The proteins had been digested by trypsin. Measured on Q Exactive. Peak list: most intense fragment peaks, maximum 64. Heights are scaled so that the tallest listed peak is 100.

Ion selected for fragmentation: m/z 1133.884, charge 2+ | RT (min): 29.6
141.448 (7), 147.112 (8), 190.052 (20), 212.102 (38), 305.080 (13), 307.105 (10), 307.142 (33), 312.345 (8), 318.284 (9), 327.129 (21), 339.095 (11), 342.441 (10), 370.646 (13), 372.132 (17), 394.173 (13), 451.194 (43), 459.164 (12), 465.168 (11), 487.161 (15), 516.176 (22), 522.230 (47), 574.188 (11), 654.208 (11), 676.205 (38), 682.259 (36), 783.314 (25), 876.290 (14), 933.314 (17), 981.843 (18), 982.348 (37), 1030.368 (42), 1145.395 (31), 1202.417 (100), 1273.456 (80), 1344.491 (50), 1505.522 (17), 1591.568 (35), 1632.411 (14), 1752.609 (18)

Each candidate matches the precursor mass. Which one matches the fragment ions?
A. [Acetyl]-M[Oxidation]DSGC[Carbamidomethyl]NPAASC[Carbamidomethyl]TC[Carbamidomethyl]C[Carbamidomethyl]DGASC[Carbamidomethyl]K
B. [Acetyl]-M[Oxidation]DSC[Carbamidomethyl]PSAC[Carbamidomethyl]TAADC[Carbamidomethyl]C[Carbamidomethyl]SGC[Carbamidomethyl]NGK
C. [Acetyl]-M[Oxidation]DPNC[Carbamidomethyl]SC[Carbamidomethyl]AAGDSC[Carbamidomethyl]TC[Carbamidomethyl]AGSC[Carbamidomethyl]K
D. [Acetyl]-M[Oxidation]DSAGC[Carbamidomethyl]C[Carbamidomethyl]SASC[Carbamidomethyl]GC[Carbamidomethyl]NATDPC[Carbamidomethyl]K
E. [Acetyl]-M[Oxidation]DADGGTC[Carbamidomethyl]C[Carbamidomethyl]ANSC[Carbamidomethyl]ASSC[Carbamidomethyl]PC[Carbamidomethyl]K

Answer: C
The number of matched b and y ions is 7 for A, 4 for B, 20 for C, 5 for D and 5 for E.

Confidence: almost certain, 99%
Peaks accounted for: y(1) 147.11 | y(2) 307.14 | y(3) 394.17 | y(4) 451.19 | y(5) 522.23 | y(6) 682.26 | y(7) 783.31 | y(9) 1030.37 | y(10) 1145.40 | y(11) 1202.42 | y(12) 1273.46 | y(13) 1344.49 | y(15) 1591.57 | y(16)^2 876.29 | y(17)^2 933.31 | y(18)^2 981.84 | b(1) 190.05 | b(2) 305.08 | b(4) 516.18 | b(5) 676.21 | int PN 212.10 | int DPN 327.13 | int PNC[Carbamidomethyl] 372.13 | int PNC[Carbamidomethyl]S 459.16 | int DPNC[Carbamidomethyl] 487.16 | y(18)^2 M+1 982.35